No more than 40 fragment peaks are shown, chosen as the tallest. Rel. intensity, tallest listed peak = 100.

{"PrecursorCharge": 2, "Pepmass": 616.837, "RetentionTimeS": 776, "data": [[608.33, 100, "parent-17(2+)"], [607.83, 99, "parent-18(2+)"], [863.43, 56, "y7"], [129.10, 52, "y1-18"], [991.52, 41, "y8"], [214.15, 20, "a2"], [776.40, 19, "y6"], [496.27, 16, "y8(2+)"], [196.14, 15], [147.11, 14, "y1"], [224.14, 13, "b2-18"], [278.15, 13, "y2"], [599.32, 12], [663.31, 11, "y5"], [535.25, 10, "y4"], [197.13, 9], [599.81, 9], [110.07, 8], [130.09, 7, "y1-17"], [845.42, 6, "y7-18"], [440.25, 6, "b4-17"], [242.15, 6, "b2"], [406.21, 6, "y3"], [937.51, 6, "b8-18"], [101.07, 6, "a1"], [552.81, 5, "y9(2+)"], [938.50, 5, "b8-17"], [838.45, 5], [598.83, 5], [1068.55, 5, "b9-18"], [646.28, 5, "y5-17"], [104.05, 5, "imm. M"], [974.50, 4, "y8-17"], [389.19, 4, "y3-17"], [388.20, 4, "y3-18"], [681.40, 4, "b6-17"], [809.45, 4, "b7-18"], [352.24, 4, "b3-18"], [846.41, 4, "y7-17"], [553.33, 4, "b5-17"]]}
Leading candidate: QLKSLQEQMK, probability 99%
Modified residues: none
Theoretical neutral mass: 1231.6595 Da
Explained intensity: 90%
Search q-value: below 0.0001
Organism: Akkermansia muciniphila
Residues the ladder does not order: none

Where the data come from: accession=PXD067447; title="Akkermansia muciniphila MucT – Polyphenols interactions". The sample originates from Akkermansia muciniphila ATCC BAA-835. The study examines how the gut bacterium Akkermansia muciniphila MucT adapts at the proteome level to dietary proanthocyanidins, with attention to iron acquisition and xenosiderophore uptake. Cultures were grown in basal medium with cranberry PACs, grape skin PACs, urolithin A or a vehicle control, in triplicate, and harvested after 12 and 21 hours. Protease used: trypsin. Measured on Orbitrap Exploris 480 (HCD).